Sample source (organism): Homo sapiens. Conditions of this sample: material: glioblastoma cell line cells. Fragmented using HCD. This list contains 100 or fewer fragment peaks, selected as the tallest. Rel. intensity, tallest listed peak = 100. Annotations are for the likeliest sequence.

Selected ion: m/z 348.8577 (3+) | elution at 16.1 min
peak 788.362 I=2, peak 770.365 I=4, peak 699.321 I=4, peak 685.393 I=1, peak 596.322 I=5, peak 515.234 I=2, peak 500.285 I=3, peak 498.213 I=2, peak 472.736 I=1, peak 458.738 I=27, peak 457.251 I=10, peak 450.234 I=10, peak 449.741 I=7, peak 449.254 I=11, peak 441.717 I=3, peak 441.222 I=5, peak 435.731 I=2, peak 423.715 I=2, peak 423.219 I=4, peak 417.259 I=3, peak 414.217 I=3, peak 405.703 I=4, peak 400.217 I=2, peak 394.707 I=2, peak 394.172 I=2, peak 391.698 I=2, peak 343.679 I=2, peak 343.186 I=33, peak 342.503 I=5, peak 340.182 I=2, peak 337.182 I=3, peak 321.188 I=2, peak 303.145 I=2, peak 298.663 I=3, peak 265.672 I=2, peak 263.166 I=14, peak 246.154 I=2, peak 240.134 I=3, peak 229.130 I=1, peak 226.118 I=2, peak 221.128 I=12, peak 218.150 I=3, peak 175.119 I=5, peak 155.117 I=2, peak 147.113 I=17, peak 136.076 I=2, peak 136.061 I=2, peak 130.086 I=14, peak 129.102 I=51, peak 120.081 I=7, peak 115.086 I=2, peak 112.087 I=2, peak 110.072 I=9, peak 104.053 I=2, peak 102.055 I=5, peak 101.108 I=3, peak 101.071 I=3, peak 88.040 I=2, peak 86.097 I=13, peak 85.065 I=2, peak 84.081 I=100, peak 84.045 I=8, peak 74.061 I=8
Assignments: 84.081 (imm(K-NH3)), 129.102 (y1-H2O), 343.186 (precursor-NH3+++), 458.738 (y8++), 147.113 (y1), 130.086 (y1-NH3), 74.061 (y1++), 441.222 (b8-NH3++), 423.219 (y7++), 405.703 (b7-NH3++), 218.150 (y2), 101.108 (a1), 414.217 (b7++), 112.087 (imm(R-NH3)), 88.040 (imm(D)), 685.393 (y6)
Possible identities:
1. KAC[Carbamidomethyl]DRPVAK (95%)
Elemental formula: C43H77N15O13S | Explained intensity: 59% | Backbone bonds with an ion: 5 of 8 | Protein match: Active regulator of SIRT1 (RPS19BP1, Q86WX3) | Location: 102-110 | Measured neutral mass: 1043.551 Da